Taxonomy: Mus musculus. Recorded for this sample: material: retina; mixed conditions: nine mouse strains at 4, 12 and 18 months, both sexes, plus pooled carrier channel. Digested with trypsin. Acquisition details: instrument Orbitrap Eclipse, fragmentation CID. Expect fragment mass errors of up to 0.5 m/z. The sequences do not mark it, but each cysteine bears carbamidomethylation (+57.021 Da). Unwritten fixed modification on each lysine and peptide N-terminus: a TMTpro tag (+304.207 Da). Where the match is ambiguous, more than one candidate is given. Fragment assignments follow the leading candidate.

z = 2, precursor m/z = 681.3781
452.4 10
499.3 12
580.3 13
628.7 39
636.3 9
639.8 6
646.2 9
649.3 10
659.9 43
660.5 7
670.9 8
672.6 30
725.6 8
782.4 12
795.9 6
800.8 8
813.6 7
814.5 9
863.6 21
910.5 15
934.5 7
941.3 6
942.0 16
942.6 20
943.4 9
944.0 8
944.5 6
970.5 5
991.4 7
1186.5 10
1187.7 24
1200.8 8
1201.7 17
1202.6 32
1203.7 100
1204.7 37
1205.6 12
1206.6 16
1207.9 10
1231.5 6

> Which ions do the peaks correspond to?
[(499.3, "y5"), (628.7, "y6"), (725.6, "y7"), (782.4, "y8"), (910.5, "y9"), (452.4, "b1"), (580.3, "b2"), (863.6, "b5"), (934.5, "b6"), (991.4, "b7"), (1187.7, "b9"), (672.6, "p-H2O 2+")]

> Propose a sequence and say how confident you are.
* FQGPEAGPVR (firm)

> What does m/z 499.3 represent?
That peak, m/z 499.3, is y5: the last 5 residues (AGPVR), charge 1+.

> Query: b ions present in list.
b1, b2, b5, b6, b7 and b9.

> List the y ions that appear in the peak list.
y5, y6, y7, y8 and y9.